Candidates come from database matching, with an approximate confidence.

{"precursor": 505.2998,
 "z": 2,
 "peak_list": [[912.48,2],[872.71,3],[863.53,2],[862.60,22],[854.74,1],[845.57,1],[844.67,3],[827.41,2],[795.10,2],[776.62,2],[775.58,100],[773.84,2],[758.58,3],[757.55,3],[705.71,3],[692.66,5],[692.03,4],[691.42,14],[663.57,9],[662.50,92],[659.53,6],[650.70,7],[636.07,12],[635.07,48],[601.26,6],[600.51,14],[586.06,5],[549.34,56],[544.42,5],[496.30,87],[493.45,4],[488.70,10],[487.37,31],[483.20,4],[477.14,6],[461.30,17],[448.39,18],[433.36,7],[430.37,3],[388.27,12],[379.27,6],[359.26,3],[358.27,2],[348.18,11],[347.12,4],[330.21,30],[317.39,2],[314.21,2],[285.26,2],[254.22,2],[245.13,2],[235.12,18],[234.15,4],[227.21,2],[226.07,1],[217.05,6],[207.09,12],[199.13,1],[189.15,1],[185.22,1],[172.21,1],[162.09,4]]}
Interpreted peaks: 234.15 [y2 +SK], 448.39 [y4 +TI], 549.34 [y5 +T], 662.50 [y6 +L], 775.58 [y7 +I], 388.27 [y7 2+], 862.60 [y8 +S], 235.12 [b2 +FS], 348.18 [b3 +I], 461.30 [b4 +L], 863.53 [b8], 430.37 [y4-H2O], 757.55 [y7-H2O], 844.67 [y8-H2O], 330.21 [b3-H2O], 544.42 [b5-H2O], 207.09 [a2], 433.36 [a4], 496.30 [prec-H2O 2+], 663.57 [y6 M+1]
Possible sequences:
* FSILTTISK, probability 99%
Chemical formula: C47H80N10O14
Calculated monoisotopic mass: 1008.5855 Da
Precursor error: -0.5 ppm
Cleavages seen: 7 of 8
Source protein: Glycolytic operon regulator (gapR, A0A0H3K7L1)
Position in protein: 23-31
Taxon: Staphylococcus aureus
Order not shown by the fragments: T6-I7

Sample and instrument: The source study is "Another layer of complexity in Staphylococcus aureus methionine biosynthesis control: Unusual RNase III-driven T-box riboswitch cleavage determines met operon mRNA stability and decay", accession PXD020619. Sample organism: Staphylococcus aureus subsp. aureus str. Newman. The proteins had been digested by trypsin. Fragment tolerance: 0.5 m/z.